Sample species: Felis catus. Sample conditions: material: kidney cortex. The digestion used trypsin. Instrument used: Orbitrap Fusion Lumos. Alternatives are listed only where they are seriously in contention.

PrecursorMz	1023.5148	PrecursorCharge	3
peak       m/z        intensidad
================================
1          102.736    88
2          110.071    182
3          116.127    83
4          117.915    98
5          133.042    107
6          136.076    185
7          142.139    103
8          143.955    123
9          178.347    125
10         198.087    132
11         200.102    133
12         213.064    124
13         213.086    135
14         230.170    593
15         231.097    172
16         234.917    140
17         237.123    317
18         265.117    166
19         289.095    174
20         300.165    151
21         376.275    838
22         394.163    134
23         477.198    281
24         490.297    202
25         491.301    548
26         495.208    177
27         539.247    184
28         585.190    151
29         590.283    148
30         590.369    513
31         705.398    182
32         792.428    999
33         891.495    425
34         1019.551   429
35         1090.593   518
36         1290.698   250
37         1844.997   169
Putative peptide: TYETINPTDGSVIC(cam)QVSLAQVSDVDK(tmt)
Confidence: fairly confident
Calculated mass: 3067.5223 Da
Precursor mass error: +0.1 ppm
Matched intensity: 78%
Bond coverage: 12 of 25
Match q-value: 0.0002
Source protein: 10-formyltetrahydrofolate dehydrogenase (ALDH1L1, A0ABI7XFW3)
Precursor neutral mass: 3067.523 Da
Order not shown by the fragments: T1-Y2, I5-V16, S17-L18
Fragment assignments: {"133.042": "immonium C(cam)", "136.076": "immonium Y", "200.102": "int(AQ)", "213.086": "int(ET-H2O)", "230.170": "tag ion", "231.097": "int(ET)", "237.123": "a2+", "265.117": "b2+", "289.095": "int(C(cam)Q)", "376.275": "y1+", "394.163": "b3+", "477.198": "b4-H2O+", "491.301": "y2+", "495.208": "b4+", "590.283": "b5-H2O+", "590.369": "y3+", "705.398": "y4+", "792.428": "y5+", "891.495": "y6+", "1019.551": "y7+", "1090.593": "y8+", "1290.698": "y10+"}